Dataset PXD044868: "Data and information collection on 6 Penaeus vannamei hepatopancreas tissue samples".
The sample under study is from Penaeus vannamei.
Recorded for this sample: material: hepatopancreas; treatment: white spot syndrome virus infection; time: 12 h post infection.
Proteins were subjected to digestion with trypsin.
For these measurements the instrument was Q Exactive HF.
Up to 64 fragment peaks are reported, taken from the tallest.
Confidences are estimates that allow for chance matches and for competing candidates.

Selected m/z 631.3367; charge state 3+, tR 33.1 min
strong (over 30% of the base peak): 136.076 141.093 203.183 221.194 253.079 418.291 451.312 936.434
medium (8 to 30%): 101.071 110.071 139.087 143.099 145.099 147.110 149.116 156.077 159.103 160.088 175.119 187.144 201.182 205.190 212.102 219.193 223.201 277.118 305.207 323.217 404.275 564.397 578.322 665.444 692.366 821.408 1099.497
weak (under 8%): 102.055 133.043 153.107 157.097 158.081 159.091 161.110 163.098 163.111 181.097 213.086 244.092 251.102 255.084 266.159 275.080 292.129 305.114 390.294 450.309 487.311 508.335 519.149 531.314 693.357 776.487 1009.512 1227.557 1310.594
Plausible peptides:
1. [iTRAQ8plex]-LC[Carbamidomethyl]NEDYQTIK[iTRAQ8plex], probability 99%
Elemental formula: C68[13C]14H134N20[15N]2O26S
Mass error: -4.6 ppm
Bond coverage: 9 of 9
Taxon: Penaeus vannamei
Precursor neutral mass: 1890.988 Da
Order not shown by the fragments: none
Peak labels: immonium Q = 101.07, immonium E = 102.06, immonium C(cam) = 133.04, immonium Y = 136.08, int NE = 244.09, int C[Carbamidomethyl]N = 275.08, int YQ = 292.13, a(1) = 390.29, b(1) = 418.29, y(1) = 451.31, int C[Carbamidomethyl]NED = 519.15, y(2) = 564.40, b(2) = 578.32, y(3) = 665.44, b(3) = 692.37, b(4) = 821.41, b(5) = 936.43, b(6) = 1099.50, b(7) = 1227.56, b(8)-H2O = 1310.59